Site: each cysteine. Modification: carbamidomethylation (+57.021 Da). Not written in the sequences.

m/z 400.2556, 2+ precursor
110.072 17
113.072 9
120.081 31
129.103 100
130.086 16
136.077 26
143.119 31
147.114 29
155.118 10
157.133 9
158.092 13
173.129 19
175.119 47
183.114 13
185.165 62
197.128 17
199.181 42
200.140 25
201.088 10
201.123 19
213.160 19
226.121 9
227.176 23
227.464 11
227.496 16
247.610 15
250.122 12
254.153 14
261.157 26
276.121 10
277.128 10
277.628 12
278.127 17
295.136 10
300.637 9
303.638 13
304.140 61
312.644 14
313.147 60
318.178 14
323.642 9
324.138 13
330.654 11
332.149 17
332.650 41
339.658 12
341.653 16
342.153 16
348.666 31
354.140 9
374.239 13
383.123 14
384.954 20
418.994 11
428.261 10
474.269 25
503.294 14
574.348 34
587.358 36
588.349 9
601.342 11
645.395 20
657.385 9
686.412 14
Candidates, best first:
* IVIGVGNK [98%]
Mods: none
Molecular formula: C36H66N10O10
Calculated monoisotopic mass: 798.4963 Da
Mass error: +0.4 ppm
Cleavages seen: 6 of 7
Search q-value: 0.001
Precursor neutral mass: 798.497 Da
Fragment ions: {"129.103": "y1-H2O", "130.086": "y1-NH3", "147.114": "y1", "185.165": "a2", "213.160": "b2", "261.157": "y2", "318.178": "y3", "474.269": "y5", "587.358": "y6", "686.412": "y7"}

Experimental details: The sample was digested using trypsin. Peptides were fragmented with HCD and the spectra were recorded on Q Exactive HF.